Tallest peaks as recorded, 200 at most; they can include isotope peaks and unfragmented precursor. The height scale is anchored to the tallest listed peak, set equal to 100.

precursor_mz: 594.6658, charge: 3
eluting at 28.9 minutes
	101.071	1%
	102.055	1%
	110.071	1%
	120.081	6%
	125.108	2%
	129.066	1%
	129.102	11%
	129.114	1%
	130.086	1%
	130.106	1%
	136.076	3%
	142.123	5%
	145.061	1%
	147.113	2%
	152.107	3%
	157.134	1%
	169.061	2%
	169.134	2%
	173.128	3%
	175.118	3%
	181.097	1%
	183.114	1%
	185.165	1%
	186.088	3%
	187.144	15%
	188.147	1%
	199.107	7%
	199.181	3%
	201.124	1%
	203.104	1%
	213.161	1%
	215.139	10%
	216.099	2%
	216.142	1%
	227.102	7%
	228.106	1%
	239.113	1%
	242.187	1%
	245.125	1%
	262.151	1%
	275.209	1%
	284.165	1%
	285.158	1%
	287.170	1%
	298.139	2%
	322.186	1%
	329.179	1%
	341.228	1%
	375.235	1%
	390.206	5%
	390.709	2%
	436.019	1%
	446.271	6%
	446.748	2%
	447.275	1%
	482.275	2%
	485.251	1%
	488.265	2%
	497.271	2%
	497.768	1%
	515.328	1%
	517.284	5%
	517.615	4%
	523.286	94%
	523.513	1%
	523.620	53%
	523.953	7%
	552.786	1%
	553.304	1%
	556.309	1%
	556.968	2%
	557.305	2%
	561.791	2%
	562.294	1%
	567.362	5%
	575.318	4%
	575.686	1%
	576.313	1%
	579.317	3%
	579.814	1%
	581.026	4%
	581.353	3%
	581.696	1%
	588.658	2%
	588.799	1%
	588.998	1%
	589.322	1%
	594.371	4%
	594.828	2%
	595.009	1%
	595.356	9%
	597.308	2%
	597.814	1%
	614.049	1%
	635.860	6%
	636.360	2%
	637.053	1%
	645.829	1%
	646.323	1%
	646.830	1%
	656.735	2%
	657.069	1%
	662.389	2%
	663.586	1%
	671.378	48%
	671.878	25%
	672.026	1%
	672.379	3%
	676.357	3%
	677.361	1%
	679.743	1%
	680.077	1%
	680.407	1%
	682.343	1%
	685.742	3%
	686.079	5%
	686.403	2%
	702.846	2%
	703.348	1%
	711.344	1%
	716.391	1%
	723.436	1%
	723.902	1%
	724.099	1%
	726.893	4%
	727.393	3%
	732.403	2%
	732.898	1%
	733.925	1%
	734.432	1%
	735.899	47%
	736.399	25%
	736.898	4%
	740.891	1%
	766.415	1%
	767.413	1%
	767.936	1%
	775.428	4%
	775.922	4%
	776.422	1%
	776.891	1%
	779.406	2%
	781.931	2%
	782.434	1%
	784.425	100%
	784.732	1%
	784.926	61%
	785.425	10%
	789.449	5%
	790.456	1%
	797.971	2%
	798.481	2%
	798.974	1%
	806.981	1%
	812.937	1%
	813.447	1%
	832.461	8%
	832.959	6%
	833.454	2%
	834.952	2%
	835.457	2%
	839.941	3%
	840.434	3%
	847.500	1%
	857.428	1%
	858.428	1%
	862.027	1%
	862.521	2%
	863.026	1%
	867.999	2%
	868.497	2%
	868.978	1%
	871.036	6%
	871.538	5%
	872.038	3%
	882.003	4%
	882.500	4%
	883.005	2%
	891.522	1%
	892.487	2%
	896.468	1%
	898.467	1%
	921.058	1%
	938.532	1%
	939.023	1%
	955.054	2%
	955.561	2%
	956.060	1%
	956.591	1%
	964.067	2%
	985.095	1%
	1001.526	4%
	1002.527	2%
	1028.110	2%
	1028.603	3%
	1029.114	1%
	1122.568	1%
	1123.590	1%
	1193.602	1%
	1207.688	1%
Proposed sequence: LTPEAIRPDITEAISR
Reliability: secure
Could also be: none
Calculated monoisotopic mass: 1780.9683 Da
Mass error: +4.1 ppm
Intensity explained: 69%
Bond coverage: 14 of 15
Source protein: oligopeptidase A (Amuc_2167, B2UPU6)
Taxon: Akkermansia muciniphila
Precursor neutral mass: 1780.976 Da
Explained peaks:
175.118 → y1
262.151 → y2
375.235 → y3
446.271 → y4
575.318 → y5
676.357 → y6
789.449 → y7
1001.526 → y9
579.317 → y10^2+
635.860 → y11^2+
671.378 → y12^2+
735.899 → y13^2+
784.425 → y14^2+
523.286 → y14^3+
834.952 → y15^2+
556.968 → y15^3+
215.139 → b2
497.271 → b9^2+
245.125 → y2-NH3
726.893 → y13-H2O^2+
775.428 → y14-H2O^2+
488.265 → b9-H2O^2+
187.144 → a2
588.658 → precursor-H2O^3+
173.128 → int IS-CO
181.097 → int TP-H2O
183.114 → int IS-H2O
199.107 → int TP
201.124 → int IS
227.102 → int PE
298.139 → int PEA
341.228 → int AIR
482.275 → int IRPD
102.055 → imm(E)
129.114 → imm(R)
188.147 → a2 isotope
216.142 → b2 isotope
228.106 → int PE isotope
447.275 → y4 isotope
497.768 → b9^2+ isotope
523.620 → y14^3+ isotope
523.953 → y14^3+ 2nd isotope
557.305 → y15^3+ isotope
579.814 → y10^2+ isotope
588.998 → precursor-H2O^3+ isotope
636.360 → y11^2+ isotope
671.878 → y12^2+ isotope
672.379 → y12^2+ 2nd isotope
677.361 → y6 isotope
727.393 → y13-H2O^2+ isotope
736.399 → y13^2+ isotope
736.898 → y13^2+ 2nd isotope
784.926 → y14^2+ isotope
785.425 → y14^2+ 2nd isotope
790.456 → y7 isotope
835.457 → y15^2+ isotope
1002.527 → y9 isotope

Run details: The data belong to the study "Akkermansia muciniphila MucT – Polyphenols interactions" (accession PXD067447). Taxon: Akkermansia muciniphila ATCC BAA-835. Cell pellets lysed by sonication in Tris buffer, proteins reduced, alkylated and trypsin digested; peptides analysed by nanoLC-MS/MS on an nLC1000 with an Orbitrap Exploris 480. Protease: trypsin. Instrument used: Orbitrap Exploris 480. Fragmentation used: HCD.